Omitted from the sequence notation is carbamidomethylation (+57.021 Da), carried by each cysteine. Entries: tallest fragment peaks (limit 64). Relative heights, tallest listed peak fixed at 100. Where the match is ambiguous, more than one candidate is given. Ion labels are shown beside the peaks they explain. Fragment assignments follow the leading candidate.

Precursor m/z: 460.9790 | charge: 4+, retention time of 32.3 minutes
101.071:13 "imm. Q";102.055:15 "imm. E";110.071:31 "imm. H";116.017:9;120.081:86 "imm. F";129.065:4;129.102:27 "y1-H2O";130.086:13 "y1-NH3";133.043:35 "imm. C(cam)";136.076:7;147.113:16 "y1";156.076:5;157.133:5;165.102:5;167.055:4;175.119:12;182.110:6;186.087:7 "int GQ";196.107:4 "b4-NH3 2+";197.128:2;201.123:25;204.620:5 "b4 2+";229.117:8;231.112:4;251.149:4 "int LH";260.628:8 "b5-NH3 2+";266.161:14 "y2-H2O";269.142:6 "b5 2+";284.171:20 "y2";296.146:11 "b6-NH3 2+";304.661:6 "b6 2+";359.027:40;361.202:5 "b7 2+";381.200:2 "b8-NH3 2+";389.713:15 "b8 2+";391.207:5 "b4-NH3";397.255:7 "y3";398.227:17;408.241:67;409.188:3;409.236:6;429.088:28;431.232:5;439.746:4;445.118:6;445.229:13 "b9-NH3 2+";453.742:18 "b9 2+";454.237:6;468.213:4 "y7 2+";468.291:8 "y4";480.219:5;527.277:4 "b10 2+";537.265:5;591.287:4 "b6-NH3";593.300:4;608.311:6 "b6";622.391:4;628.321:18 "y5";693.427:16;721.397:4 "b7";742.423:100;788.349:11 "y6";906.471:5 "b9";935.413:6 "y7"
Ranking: {"KAAHEALGQFCCALHK": "firm"}
Cleavages seen: 12 of 15
Protein match: Importin-4 (IPO4, Q8TEX9)
Position in protein: 715-730
Organism: Homo sapiens

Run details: Source species: Homo sapiens. Sample conditions: material: ejaculated spermatozoa. Protein digestion was performed with trypsin. The peptide ions were fragmented by HCD.